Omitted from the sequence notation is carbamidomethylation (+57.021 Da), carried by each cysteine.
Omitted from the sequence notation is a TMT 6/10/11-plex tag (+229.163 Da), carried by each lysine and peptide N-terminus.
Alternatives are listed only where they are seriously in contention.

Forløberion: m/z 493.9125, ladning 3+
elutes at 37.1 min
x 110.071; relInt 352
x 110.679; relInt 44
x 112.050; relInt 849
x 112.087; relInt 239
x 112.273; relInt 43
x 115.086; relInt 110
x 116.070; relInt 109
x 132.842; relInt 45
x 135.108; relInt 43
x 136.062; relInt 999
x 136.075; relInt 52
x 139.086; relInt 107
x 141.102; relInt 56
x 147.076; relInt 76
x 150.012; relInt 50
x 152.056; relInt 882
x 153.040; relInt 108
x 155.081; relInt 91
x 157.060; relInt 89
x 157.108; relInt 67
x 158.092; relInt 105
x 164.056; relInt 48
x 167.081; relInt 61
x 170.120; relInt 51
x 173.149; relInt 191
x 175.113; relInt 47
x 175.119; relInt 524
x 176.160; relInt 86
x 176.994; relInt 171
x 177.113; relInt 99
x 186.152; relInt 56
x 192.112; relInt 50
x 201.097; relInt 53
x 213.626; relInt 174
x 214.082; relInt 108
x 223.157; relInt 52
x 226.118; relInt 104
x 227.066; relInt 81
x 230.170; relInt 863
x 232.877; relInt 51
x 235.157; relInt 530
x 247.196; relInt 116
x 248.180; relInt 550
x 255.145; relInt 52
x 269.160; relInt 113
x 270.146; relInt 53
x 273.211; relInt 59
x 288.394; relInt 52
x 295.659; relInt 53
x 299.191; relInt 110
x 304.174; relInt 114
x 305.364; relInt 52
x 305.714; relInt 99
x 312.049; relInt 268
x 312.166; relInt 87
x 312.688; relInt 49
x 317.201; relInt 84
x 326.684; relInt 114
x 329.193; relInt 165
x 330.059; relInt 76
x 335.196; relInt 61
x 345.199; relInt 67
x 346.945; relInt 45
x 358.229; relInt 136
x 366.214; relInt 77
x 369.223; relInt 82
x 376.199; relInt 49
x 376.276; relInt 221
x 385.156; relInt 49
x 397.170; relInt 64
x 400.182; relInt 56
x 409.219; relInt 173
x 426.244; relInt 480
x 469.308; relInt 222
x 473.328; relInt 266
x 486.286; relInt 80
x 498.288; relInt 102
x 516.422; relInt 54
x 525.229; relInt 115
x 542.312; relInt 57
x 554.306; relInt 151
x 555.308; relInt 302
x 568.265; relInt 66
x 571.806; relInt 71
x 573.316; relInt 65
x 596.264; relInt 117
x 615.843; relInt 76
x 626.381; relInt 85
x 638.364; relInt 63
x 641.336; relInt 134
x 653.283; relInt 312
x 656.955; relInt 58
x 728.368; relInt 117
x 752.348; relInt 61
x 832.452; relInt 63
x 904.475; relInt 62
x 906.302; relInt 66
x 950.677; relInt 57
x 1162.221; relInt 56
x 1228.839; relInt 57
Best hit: S(ph)QAGVSSGAPPGR
Probability: 0.99
Mods: phosphorylation on S1; Formula: C55[13C]4H100N18[15N]O23P; Calculated mass: 1478.7082 Da; Precursor mass error: +5.1 ppm; Cleavages seen: 10 of 12; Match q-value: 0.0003; Protein match: Nuclear mitotic apparatus protein 1 (NUMA1, Q14980)
Peaks accounted for: 112.087 -> R-NH3 immonium, 157.108 -> y1-H2O, 158.092 -> y1-NH3, 175.119 -> y1, 213.626 -> y4++, 226.118 -> int(GAP), 230.170 -> intact tag, 312.166 -> y3-NH3, 329.193 -> y3, 397.170 -> b1, 409.219 -> y4-NH3, 426.244 -> y4, 498.288 -> b3-H3PO4, 525.229 -> b2, 554.306 -> y6, 555.308 -> b4-H3PO4, 568.265 -> a3, 596.264 -> b3, 641.336 -> y7, 653.283 -> b4, 728.368 -> y8, 752.348 -> b5

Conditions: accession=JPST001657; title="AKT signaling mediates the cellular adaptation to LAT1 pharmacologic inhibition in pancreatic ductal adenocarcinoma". Taxonomy: Homo sapiens. Proteins were cut into peptides with trypsin. Run on Q Exactive.